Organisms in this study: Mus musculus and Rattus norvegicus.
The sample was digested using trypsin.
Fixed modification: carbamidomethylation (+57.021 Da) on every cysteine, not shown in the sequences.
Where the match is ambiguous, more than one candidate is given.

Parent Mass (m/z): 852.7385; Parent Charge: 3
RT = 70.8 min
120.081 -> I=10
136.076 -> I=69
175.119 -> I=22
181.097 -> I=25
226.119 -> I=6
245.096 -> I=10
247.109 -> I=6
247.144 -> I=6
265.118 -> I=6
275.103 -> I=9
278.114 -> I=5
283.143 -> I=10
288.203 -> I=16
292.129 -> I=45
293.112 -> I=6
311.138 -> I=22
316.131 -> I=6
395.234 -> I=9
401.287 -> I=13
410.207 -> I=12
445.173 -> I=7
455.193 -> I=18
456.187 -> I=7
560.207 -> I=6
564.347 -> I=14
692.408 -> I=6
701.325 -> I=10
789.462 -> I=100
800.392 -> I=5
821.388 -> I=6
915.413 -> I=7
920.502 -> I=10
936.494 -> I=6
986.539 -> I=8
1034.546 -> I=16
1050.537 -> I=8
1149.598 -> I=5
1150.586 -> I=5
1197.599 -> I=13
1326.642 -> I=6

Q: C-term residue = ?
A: The residue is arginine (R).

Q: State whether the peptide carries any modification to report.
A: Yes. Mods: oxidation on M9.

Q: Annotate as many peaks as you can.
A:
- 175.119: y(1) +R
- 288.203: y(2) +L
- 401.287: y(3) +I
- 564.347: y(4) +Y
- 692.408: y(5) +Q
- 789.462: y(6) +P
- 395.234: y(6)^2+
- 920.502: y(7) +M
- 1034.546: y(8) +N
- 1197.599: y(9) +Y
- 1326.642: y(10) +E
- 821.388: y(13)^2+ +PM(ox)A
- 292.129: b(2) +YQ
- 455.193: b(3) +Y
- 701.325: b(5) +FV
- 800.392: b(6) +V
- 915.413: b(7) +D
- 275.103: b(2)-NH3
- 226.119: PQ internal
- 245.096: PM(ox) internal
- 247.144: FV internal
- 265.118: EY-CO internal
- 278.114: YN internal
- 283.143: YF-CO internal
- 293.112: EY internal
- 311.138: YF internal
- 316.131: PM(ox)A internal
- 410.207: YFV internal
- 445.173: PM(ox)AE internal
- 120.081: immonium F
- 136.076: immonium Y

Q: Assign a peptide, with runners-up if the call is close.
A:
1) YQYFVVDPM(ox)AEYNMPQYILR (confidence 0.99)

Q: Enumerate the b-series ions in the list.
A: b2, b3, b5, b6 and b7.

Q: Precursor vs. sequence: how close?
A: Taking 852.7361 as the calculated m/z, the error equals +2.8 ppm.

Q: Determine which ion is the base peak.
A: For m/z 789.462, the assignment is y(6): the last 6 residues (PQYILR), charge 1+.

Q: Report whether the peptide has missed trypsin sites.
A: None.